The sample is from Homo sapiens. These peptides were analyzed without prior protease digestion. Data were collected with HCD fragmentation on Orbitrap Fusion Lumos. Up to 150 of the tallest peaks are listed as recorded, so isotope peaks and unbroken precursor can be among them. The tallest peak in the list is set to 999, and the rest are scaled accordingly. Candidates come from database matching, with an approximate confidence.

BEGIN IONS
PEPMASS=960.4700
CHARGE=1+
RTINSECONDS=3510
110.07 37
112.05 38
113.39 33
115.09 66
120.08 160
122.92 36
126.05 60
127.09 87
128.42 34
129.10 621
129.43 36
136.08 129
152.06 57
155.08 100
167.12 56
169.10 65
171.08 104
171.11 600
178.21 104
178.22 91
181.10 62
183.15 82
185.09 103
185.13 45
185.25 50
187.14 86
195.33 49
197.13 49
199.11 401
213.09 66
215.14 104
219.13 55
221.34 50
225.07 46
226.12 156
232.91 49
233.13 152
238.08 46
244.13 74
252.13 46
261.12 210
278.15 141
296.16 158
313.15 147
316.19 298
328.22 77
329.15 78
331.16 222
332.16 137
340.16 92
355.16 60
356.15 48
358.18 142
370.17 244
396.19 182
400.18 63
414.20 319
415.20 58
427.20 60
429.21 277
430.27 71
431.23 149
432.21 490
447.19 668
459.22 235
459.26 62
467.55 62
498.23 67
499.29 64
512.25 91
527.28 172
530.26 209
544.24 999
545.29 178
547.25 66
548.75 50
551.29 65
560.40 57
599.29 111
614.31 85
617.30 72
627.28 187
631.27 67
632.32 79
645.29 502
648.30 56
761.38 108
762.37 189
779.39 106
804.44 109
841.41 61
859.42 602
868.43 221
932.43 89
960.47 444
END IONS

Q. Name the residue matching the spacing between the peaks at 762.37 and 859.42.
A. Difference 97.05, in line with proline (P) (residue mass 97.05).

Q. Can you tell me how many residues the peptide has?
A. The peptide is 9 residues long.

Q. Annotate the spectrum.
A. y2 +SL = 219.13 | y3 +P = 316.19 | y7 = 762.37 | y8 +P = 859.42 | b2 +TP = 199.11 | b3 +P = 296.16 | b4 +Y = 459.22 | b5 +A = 530.26 | b6 +D = 645.29 | y8-H2O = 841.41 | b5-H2O = 512.25 | b6-H2O = 627.28 | a2 = 171.11 | a4 = 431.23 | p = 960.47 | internal PYA = 332.16 | internal PPY = 358.18 | internal PPYA = 429.21 | internal PYAD = 447.19 | internal PPYAD = 544.24 | internal PYADPS = 631.27 | Y immonium = 136.08

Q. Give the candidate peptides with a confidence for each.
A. TPPYADPSL
Confidence: very high